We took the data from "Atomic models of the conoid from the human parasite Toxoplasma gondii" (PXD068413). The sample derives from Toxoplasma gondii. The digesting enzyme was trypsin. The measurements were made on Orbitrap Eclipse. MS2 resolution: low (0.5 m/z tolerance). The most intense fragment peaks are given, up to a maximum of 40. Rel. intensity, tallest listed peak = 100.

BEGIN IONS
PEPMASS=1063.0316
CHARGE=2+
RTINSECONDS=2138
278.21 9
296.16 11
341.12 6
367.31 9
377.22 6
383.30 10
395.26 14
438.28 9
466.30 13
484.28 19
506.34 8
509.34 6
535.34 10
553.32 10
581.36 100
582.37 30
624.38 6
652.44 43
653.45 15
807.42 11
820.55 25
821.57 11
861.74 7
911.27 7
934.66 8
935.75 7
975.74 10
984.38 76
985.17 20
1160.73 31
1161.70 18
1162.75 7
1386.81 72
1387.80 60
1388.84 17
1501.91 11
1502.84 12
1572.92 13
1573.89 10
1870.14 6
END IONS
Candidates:
- ASPPTVADPEPENPAPATHVK (prob. 99%)
PTMs: none; Elemental formula: C93H145N25O32; Theoretical neutral mass: 2124.0487 Da; Mass error: -0.0 ppm; Matched intensity: 62%; Cleavages seen: 11 of 20; Species: Toxoplasma gondii; Order not fixed by the main ion series: A1-S2, P4-V6, P9-E10, P11-E12, P14-A15, P16-A17, H19-K21
Matched peaks:
y3	383.30
y4-18	466.30
y4	484.28
b6-18	535.34
b6	553.32
b7	624.38
y6	652.44
y6 isotope	653.45
y8	820.55
y8 isotope	821.57
y9	934.66
y19^2+	984.38
y11	1160.73
y11 isotope	1161.70
y13	1386.81
y13 isotope	1387.80
y14	1501.91
y14 isotope	1502.84
y15	1572.92
y15 isotope	1573.89
y18	1870.14